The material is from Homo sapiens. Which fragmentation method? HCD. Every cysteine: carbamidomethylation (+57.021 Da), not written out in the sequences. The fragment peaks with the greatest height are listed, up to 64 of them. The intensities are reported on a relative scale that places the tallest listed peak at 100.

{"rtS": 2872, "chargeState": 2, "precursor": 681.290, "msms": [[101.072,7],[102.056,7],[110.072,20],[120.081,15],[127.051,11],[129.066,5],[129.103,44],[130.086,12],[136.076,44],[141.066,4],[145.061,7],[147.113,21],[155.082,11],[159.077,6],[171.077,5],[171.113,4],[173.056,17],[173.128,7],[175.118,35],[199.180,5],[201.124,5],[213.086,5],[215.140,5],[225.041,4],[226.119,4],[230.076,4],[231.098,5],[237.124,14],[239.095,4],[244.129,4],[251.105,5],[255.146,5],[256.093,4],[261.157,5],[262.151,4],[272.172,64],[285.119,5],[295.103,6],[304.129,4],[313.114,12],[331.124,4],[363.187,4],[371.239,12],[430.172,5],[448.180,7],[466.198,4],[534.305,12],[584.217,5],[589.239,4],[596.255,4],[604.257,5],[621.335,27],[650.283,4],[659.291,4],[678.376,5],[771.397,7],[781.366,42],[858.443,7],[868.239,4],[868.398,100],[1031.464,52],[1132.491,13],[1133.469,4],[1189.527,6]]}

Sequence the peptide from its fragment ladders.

Precursor at m/z 681.290 and 2+, hence neutral mass 1360.565 Da.

y ladder as read from the C-terminus, with water plus a proton (19.018) as the base:
y1 175.118: +156.100 = R
y2 272.172: +97.054 = P
y3 371.239: +99.067 = V
y4 534.305: +163.066 = Y
y5 621.335: +87.030 = S
y6 781.366: +160.031 = C(+57.02)
y7 868.398: +87.032 = S
y8 1031.464: +163.066 = Y
y10 1189.527: +158.063 = a mass that would fit A + S, or G + T
Delta mass, final y ion to intact peptide (MH+): 172.05 = a mass that would fit D + G

From a start of one proton (1.007), the b ions read from the N-terminal end:
b2 173.056: +172.049 = a mass that would fit D + G
b3 230.076: +57.020 = G
b4 331.124: +101.048 = T

Partial sequence: (172.049 Da)GTYSCSYVPR.

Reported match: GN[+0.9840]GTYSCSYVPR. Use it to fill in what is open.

Gap 172.049 -> GN[+0.9840] (172.048)
Calculated mass 1360.572 Da; observed 1360.565 Da.

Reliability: confident
Peak annotations:
Imm-Y	136.076
int GT-H2O	141.066
a2	145.061
int GT	159.077
b2	173.056
y1	175.118
b3	230.076
y2-NH3	255.146
y2	272.172
b4-H2O	313.114
b4	331.124
y3	371.239
y4	534.305
y5	621.335
y6	781.366
y7	868.398
y8	1031.464
y10	1189.527